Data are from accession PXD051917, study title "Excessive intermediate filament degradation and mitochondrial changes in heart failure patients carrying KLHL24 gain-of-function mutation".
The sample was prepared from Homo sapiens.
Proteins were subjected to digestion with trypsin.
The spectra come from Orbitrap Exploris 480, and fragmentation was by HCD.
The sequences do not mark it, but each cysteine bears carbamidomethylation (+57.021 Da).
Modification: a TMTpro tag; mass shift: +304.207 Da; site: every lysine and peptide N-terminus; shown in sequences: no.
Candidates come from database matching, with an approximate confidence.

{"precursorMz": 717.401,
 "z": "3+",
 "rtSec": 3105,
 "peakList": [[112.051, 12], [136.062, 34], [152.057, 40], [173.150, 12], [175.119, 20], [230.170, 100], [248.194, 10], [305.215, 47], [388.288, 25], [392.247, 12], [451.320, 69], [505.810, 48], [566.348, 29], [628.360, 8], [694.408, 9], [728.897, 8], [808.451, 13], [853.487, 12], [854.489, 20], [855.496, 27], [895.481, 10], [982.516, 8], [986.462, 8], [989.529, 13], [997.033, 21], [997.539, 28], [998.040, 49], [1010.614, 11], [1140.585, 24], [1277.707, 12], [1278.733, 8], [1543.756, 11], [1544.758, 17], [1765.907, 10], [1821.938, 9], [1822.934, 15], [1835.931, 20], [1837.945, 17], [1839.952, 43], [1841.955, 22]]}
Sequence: SKADTGSSNQDK
Chance of being right: 0.99
Modified residues: only the fixed ones | Elemental formula: C71[13C]21H155N19[15N]6O32 | Theoretical neutral mass: 2149.1797 Da | Matched intensity: 32% | Cleavages seen: 8 of 11 | From protein: BRCA1-A complex subunit Abraxas 1 (ABRAXAS1, Q6UWZ7) | Residues: 370-381 | Protein's organism: Homo sapiens | Precursor neutral mass: 2149.181 Da | Order not shown by the fragments: K2-D4, T5-G6
Explained peaks: 451.320 -> y1; 566.348 -> y2; 694.408 -> y3; 808.451 -> y4; 895.481 -> y5; 982.516 -> y6; 1140.585 -> y8; 392.247 -> b1; 1010.614 -> b4; 505.810 -> b4 2+; 628.360 -> b7 2+; 728.897 -> b9 2+; 305.215 -> tag ion